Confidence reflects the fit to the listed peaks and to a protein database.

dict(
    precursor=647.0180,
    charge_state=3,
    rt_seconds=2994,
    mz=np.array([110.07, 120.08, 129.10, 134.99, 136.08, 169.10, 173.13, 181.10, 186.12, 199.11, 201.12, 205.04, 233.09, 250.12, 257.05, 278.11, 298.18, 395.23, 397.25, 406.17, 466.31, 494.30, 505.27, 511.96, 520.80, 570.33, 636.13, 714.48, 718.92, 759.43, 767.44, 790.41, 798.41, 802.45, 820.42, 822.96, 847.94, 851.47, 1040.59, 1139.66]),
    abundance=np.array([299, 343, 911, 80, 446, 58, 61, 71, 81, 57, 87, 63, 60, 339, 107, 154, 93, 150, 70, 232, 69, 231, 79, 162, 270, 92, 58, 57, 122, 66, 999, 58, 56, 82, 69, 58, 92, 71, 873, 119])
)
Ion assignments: 136.08 imm Y; 173.13 internal-TV-CO; 181.10 internal-PT-H2O; 199.11 internal-PT; 201.12 internal-TV; 250.12 a2; 278.11 b2; 298.18 internal-PTV; 395.23 internal-PPTV; 397.25 internal-PTVV; 406.17 b3; 494.30 internal-PPTVV; 511.96 y15+++; 520.80 y10++; 570.33 y11++; 718.92 y14++; 767.44 y15++; 822.96 y16-NH3++; 1040.59 y10; 1139.66 y11
ID: NYQPPTVVPGGDLAKVQR
Conf.: fairly high
Runners-up: none found
Modifications: none
Molecular formula: C86H139N25O26
Calculated mass: 1938.0323 Da
Matched intensity: 63%
Backbone bonds with an ion: 5 of 17
Precursor neutral mass: 1938.032 Da

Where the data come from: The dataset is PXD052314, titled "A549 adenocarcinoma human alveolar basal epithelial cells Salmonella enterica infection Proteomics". Species in the dataset: Escherichia coli and Homo sapiens. The study asks whether proteasome-derived peptides act as antimicrobial defense peptides and how proteasome composition changes during bacterial infection. A549 lung epithelial cells were infected with Salmonella enterica for 1 or 4 hours in triplicate and analysed by whole-cell shotgun proteomics, peptidomics of proteasome-derived peptides (MAPP) and proteasome pull-down proteomics. Recorded for this sample: strain: A549; material: cells. There was no protease digestion in this experiment. The measurements used Orbitrap Exploris 480 as the mass spectrometer and HCD for fragmentation.